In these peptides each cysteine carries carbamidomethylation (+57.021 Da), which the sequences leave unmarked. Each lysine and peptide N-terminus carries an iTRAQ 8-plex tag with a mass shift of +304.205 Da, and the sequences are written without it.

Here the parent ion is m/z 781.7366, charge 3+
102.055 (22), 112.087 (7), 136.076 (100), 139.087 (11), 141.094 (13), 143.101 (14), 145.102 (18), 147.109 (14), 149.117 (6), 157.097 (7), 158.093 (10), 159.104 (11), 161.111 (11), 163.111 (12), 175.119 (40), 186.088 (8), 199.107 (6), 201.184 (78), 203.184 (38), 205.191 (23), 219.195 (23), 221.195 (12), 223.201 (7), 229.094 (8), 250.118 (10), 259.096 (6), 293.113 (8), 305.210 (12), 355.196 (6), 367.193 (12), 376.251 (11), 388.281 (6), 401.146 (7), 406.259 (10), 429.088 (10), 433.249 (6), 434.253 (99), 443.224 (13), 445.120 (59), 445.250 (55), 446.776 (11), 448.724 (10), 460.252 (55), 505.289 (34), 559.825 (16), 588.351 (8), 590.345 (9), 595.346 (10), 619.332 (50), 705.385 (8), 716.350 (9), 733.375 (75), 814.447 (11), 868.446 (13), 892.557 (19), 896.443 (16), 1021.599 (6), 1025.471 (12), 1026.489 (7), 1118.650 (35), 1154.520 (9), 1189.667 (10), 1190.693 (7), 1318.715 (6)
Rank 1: EANNYEEAPEKPTSR
Estimated probability: 99%
Other candidates: none
Theoretical neutral mass: 2342.1964 Da | Precursor error: -3.6 ppm | From protein: Secretogranin-3 (Scg3, P47868) | Location: 207-221 | Stretches of unproven order: P12-S14
Peak identities:
m/z 102.055: imm. E
m/z 112.087: imm. R-NH3
m/z 136.076: imm. Y
m/z 158.093: y1-NH3
m/z 175.119: y1
m/z 186.088: int. AN
m/z 199.107: int. PT
m/z 229.094: int. NN
m/z 293.113: int. YE
m/z 305.210: intact tag
m/z 406.259: a1
m/z 434.253: b1
m/z 443.224: y4-NH3
m/z 446.776: y5++
m/z 460.252: y4
m/z 505.289: b2
m/z 559.825: y7++
m/z 595.346: y8++
m/z 619.332: b3
m/z 705.385: a4
m/z 716.350: b4-NH3
m/z 733.375: b4
m/z 868.446: a5
m/z 892.557: y5
m/z 896.443: b5
m/z 1021.599: y6
m/z 1025.471: b6
m/z 1026.489: b6 isotope
m/z 1118.650: y7
m/z 1154.520: b7
m/z 1189.667: y8
m/z 1318.715: y9

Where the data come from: The origin of the sample is Rattus rattus. Sample conditions: material: INS-1E insulinoma cells; strain: INS-1E. Digestion was done with trypsin. Spectra were acquired by HCD fragmentation; the instrument was LTQ Orbitrap Velos.